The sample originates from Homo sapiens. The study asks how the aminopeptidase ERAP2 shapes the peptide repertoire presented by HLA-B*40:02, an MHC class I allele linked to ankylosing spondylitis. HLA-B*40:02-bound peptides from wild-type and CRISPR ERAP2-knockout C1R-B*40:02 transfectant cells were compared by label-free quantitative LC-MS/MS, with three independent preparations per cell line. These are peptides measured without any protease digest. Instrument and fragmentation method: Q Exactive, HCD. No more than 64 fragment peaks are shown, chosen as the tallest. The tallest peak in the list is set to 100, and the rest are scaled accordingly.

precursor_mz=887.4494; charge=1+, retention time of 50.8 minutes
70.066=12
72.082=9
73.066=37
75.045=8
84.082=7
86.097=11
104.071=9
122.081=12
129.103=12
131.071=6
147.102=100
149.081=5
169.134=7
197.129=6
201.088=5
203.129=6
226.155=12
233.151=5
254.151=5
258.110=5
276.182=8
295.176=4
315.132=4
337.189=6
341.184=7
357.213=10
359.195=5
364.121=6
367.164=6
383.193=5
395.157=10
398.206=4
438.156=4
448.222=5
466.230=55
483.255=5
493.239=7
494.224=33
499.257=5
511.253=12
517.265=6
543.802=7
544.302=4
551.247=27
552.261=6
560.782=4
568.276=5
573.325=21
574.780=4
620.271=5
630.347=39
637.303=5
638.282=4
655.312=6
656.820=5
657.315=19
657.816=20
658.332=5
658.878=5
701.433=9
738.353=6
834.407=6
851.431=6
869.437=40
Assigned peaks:
233.151 → y2 +TL
573.325 → y6
630.347 → y7 +G
258.110 → b2 +QE
315.132 → b3 +G
511.253 → b5 +PV
568.276 → b6 +G
655.312 → b7 +S
359.195 → y4-H2O
395.157 → b4-NH3
493.239 → b5-H2O
494.224 → b5-NH3
551.247 → b6-NH3
637.303 → b7-H2O
638.282 → b7-NH3
738.353 → b8-H2O
869.437 → parent-H2O
254.151 → internal GPV
341.184 → internal PVGS
383.193 → internal EGPV
70.066 → P immonium
72.082 → V immonium
86.097 → L/I immonium
Putative IDs:
  QEGPVGSTL: 99%
Molecular formula: C37H62N10O15
Calculated monoisotopic mass: 886.4396 Da
Mass error: +2.8 ppm
Bond coverage: 5 of 8
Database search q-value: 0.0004
Organism: Homo sapiens
Neutral mass: 886.442 Da
Residues whose order the peaks leave open: Q1-E2, P4-V5, T8-L9